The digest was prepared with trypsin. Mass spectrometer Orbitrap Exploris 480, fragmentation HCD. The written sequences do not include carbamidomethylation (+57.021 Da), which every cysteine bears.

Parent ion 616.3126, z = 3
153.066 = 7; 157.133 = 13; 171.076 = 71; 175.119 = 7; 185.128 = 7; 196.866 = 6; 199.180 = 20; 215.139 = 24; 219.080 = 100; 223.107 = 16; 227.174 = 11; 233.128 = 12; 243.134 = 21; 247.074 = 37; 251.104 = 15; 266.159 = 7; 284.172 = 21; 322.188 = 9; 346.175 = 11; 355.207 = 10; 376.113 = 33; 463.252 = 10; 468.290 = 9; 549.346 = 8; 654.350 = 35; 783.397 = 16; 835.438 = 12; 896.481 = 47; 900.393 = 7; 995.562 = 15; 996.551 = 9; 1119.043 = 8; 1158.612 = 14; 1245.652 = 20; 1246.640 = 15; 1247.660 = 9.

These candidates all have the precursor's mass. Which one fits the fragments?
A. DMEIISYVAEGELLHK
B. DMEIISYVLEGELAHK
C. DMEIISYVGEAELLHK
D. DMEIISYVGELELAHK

The answer is DMEIISYVLEGELAHK, option B. Matched b and y fragment ions: 7 for A, 11 for B, 7 for C and 9 for D.

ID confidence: 0.99
Annotated peaks: 157.133 int. LA-CO; 185.128 int. LA; 199.180 int. II-CO; 215.139 int. EI-CO; 219.080 a2; 223.107 int. SY-CO; 227.174 int. II; 243.134 int. EI; 247.074 b2; 251.104 int. SY; 266.159 y2-H2O; 284.172 y2; 322.188 int. LAH; 355.207 y3; 376.113 b3; 463.252 int. ISYV; 468.290 y4; 654.350 y6; 783.397 y7; 896.481 y8; 995.562 y9; 1158.612 y10; 1245.652 y11